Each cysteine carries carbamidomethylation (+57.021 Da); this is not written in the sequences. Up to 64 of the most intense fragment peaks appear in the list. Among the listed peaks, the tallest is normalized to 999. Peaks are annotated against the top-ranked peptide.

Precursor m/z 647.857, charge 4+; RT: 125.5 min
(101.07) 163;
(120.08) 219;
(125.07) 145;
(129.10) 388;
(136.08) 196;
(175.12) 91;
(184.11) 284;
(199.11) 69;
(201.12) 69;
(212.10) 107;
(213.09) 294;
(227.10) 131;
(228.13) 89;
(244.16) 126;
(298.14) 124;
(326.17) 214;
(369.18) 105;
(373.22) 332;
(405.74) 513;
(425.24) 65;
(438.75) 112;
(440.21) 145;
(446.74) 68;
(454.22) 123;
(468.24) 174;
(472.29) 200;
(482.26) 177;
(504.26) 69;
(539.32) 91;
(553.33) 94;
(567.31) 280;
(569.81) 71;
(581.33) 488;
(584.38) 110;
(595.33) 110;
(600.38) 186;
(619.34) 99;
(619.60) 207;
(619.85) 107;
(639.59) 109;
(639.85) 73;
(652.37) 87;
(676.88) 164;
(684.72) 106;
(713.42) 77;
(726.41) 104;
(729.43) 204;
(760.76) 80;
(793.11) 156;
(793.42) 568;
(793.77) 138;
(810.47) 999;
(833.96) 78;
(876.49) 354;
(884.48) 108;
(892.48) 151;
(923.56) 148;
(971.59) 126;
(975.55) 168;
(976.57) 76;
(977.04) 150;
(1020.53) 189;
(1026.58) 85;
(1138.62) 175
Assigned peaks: y1 +R 175.12; y3 +PT 373.22; y4 +V 472.29; y5 +K 600.38; y6 +E 729.43; y7 +F 876.49; y7++ 438.75; y8 +V 975.55; y9 +Y 1138.62; y9++ 569.81; y11++ +TL 676.88; y12++ +V 726.41; y14++ +SQ 833.96; y15++ +T 884.48; y17++ +GK 977.04; y18++ +V 1026.58; y18+++ 684.72; y20+++ +DI 760.76; y21+++ +P 793.11; y22++++ +P 619.34; b2 +NP 212.10; y4-NH3++ 228.13; a2 184.11; int(PDI) 326.17; int(PDIV) 425.24; int(PDIVG) 482.26; Imm-Q 101.07; Imm-F 120.08; Imm-Y 136.08; y22++++ M+1 619.60; y22++++ M+2 619.85
Proposed peptides:
* NPPDIVGKTSQVTLYVFEKVPTR: 99%
Formula: C118H190N30O35 | Matched intensity: 43% | Backbone bonds with an ion: 17 of 22 | Protein's organism: Mus musculus | Order taken from the database: D4-I5, G7-K8, S10-Q11, T13-L14, P21-T22

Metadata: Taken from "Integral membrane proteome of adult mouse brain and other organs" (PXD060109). The sample analysed here came from Mus musculus. The sample: genotype: wild type; material: skeletal muscle; extract: integral membrane fraction (carbonate-extracted); time: adult. Protein digestion was performed with trypsin.